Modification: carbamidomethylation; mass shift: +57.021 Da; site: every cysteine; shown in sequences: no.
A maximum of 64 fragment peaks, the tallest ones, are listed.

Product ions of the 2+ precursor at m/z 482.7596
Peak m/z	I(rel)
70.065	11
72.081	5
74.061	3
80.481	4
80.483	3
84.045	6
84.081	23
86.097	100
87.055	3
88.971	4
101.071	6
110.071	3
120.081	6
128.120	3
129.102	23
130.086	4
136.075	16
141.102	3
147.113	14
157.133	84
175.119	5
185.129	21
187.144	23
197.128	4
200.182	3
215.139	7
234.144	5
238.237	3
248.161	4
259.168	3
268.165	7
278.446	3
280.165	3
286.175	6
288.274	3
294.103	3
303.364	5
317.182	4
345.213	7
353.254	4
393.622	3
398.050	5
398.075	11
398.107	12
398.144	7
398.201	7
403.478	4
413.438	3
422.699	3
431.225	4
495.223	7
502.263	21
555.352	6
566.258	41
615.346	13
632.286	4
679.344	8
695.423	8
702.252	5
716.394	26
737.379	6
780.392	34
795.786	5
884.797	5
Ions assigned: y1 +K 147.113 | y2 +S 234.144 | y4 +NM(+15.99) 495.223 | y5 +A 566.258 | y6 +I 679.344 | y7 +T 780.392 | b2 +AI 185.129 | b3 +T 286.175 | y1-H2O 129.102 | y1-NH3 130.086 | y3-CH4SO 317.182 | y4-CH4SO 431.225 | y5-CH4SO 502.263 | y6-CH4SO 615.346 | y7-CH4SO 716.394 | b3-H2O 268.165 | a2 157.133 | int(IT-CO) 187.144 | int(IT-H2O) 197.128 | int(IT) 215.139 | imm. T 74.061 | imm. K-NH3 84.081 | imm. L/I 86.097 | imm. N 87.055
Candidate: AITIANM(+15.99)SK
Est. probability: 0.99
Theoretical neutral mass: 963.5059 Da; Share of listed intensity explained: 70%; Cleavages seen: 6 of 8; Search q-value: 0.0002; Stretches of unproven order: A1-I2, N6-M7

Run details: Biological source: Schistosoma mansoni. Sample details: material: esophageal fragment of adult worm; time: adult, 45 days after mouse infection. Proteins were subjected to digestion with trypsin. Mass spectrometer: Q Exactive HF.